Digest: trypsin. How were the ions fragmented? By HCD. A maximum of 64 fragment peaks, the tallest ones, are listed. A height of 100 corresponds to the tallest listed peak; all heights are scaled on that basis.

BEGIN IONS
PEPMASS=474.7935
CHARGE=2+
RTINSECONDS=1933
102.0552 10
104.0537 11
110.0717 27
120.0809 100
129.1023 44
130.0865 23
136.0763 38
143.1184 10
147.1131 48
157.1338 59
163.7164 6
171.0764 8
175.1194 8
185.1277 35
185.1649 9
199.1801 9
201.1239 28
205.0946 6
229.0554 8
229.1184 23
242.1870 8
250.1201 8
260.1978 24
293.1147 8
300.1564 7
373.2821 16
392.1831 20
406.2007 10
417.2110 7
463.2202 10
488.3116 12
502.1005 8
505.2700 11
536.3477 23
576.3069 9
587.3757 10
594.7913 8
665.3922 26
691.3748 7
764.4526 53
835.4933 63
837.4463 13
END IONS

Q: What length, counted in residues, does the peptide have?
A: It contains 8 residues.

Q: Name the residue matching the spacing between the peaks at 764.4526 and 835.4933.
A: Taking the difference yields 71.0407, in agreement with alanine (A), residue mass 71.0371.

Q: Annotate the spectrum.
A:
147.1131  y1
260.1978  y2
373.2821  y3
536.3477  y4
665.3922  y5
764.4526  y6
835.4933  y7
185.1277  b2
576.3069  b5
129.1023  y1-H2O
130.0865  y1-NH3
242.1870  y2-H2O
157.1338  a2
201.1239  internal VE-CO
229.1184  internal VE
293.1147  internal EY
300.1564  internal AVE
392.1831  internal VEY
406.2007  internal EYL
463.2202  internal AVEY
505.2700  internal VEYL
102.0552  imm E
136.0763  imm Y

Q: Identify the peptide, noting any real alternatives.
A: IAVEYLLK (99%)

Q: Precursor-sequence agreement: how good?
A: The m/z should be 474.7919 in theory, so the error is +3.5 ppm.

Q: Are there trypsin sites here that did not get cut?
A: There are none.